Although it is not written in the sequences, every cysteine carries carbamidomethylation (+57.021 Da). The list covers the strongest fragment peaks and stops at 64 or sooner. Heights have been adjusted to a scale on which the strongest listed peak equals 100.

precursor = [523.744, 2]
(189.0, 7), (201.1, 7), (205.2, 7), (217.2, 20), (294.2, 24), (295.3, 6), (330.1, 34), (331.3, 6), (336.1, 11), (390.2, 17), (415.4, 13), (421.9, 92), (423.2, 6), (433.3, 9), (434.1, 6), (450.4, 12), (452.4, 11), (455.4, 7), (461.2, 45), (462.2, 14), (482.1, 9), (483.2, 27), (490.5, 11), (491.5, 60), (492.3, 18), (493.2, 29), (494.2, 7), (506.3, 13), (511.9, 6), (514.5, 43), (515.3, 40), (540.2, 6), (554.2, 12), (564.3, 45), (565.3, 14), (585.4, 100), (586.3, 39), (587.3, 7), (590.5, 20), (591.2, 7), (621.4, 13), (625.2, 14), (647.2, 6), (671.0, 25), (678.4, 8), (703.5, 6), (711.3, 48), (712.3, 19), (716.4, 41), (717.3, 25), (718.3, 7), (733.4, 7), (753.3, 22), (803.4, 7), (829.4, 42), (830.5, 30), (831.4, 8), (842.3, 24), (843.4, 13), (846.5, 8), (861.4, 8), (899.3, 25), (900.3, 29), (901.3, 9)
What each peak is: 205.2 = b2, 294.2 = y2, 336.1 = b3, 421.9 = y7^2, 450.4 = y8^2, 483.2 = b4, 493.2 = y4, 494.2 = y4+i, 514.5 = prec-H2O^2, 554.2 = b5, 564.3 = y5, 565.3 = y5+i, 625.2 = b6, 711.3 = y6, 712.3 = y6+i, 753.3 = b7, 842.3 = y7, 843.4 = y7+i, 899.3 = y8, 900.3 = b8, 901.3 = b8+i
Best hit: FGMM[+15.9949]AAQFK, almost certain, 98%
Formula: C47H71N11O12S2
Monoisotopic mass: 1045.4725 Da
Explained intensity: 40%
Bond coverage: 8 of 8
Protein: NAD(P)H dehydrogenase (quinone) (KP509_35G040600, A0A8T2QGB4)
Position in protein: 82-90
Precursor neutral mass: 1045.473 Da

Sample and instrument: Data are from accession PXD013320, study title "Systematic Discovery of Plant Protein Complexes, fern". Species: Ceratopteris richardii. The sample: run type: fraction series; material: frond extract; extract: native extract, size exclusion chromatography. Protein cleavage by trypsin. Analysis was carried out on Orbitrap Fusion. Fragment tolerance: 0.5 m/z.